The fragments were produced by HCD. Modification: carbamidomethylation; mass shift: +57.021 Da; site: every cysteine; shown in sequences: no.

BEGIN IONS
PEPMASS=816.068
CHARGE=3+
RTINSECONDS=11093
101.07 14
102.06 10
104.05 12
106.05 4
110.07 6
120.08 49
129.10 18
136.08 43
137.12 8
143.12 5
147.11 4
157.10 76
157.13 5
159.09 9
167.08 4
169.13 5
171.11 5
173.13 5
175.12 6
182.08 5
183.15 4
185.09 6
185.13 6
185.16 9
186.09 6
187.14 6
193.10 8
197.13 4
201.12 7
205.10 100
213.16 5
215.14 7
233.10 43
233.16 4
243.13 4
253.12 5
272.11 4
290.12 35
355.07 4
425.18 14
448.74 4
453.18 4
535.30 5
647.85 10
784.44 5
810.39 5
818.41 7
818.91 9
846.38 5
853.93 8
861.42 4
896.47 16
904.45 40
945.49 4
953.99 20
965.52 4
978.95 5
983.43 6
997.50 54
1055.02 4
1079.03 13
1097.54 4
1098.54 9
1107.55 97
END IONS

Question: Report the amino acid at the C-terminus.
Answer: The residue is serine (S).

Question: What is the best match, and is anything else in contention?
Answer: {"TMGYSVTAPEDTRRICELLFS": "secure"}

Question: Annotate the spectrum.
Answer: 205.10 a2+, 1107.55 y19++, 997.50 y17++, 120.08 imm F, 233.10 b2+, 136.08 imm Y, 904.45 y15++, 290.12 b3+, 953.99 y16++, 425.18 a4+, 1079.03 y18++, 104.05 imm M, 647.85 y10++, 102.06 imm E, 1098.54 y19-H2O++, 818.91 y13++ M+1, 853.93 y14++, 818.41 y13++, 215.14 int(EL-CO), 201.12 int(VT), 810.39 prec-NH3+++, 253.12 y2+, 173.13 int(VT-CO), 243.13 int(EL), 272.11 b3-H2O+, 1097.54 b19++, 453.18 b4+, 106.05 y1+

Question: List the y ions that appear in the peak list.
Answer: y1, y2, y10, y13, y14, y15, y16, y17, y18 and y19.